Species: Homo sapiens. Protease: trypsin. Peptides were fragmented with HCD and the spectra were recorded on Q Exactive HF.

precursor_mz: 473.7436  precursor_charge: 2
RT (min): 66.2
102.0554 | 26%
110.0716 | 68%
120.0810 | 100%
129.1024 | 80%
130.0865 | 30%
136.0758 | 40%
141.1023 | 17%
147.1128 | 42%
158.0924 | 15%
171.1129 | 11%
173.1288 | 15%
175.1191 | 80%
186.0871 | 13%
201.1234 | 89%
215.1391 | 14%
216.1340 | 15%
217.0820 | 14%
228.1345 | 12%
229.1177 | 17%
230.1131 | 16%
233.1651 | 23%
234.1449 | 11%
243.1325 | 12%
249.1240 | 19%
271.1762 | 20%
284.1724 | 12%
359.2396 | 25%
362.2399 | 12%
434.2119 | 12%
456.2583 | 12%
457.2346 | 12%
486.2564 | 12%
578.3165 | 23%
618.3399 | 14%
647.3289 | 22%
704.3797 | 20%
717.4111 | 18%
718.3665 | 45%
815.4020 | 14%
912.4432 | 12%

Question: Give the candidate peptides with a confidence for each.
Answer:
- DIANVMQR | 0.98

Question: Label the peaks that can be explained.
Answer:
y(1)	175.1191
y(5)	647.3289
y(6)	718.3665
b(2)	229.1177
y(1)-NH3	158.0924
a(2)	201.1234

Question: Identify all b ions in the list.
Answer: b2.

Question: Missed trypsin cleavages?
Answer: Zero missed sites.

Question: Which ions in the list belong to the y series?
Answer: y1, y5 and y6.

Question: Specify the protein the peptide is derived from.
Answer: Nesprin-1 (SYNE1, Q8NF91), residues 13 to 20.